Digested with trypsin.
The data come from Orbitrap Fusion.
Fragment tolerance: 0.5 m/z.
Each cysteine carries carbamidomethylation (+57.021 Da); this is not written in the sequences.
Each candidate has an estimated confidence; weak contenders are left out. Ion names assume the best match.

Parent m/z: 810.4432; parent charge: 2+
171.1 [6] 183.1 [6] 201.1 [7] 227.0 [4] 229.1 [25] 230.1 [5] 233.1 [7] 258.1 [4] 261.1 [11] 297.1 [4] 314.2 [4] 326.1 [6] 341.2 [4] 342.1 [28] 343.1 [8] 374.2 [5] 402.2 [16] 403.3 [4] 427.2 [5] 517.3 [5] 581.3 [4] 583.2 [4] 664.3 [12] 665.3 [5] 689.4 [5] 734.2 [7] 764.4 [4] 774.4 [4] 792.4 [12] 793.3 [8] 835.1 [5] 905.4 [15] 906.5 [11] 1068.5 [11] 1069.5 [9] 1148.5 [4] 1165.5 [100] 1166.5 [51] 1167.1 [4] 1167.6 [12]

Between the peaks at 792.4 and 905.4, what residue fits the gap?
The observed gap, 113.0, agrees with the residue mass of leucine or isoleucine (L/I), 113.1.

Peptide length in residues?
The peptide is 13 residues long.

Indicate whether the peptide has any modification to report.
No reportable modification.

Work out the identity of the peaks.
402.2 y3 +LNR | 517.3 y4 +D | 664.3 y5 +F | 792.4 y6 +Q | 905.4 y7 +L | 1068.5 y8 +Y | 1165.5 y9 +P | 583.2 y9(2+) | 229.1 b2 +ID | 342.1 b3 +L | 774.4 y6-H2O | 1148.5 y9-NH3 | 201.1 a2 | 314.2 a3 | 427.2 a4 | 403.3 y3 13C | 665.3 y5 13C | 1069.5 y8 13C | 1166.5 y9 13C

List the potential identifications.
#1 IDLLPYLQFDLNR, confident, 99%

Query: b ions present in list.
b2 and b3.

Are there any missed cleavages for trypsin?
No missed cleavages.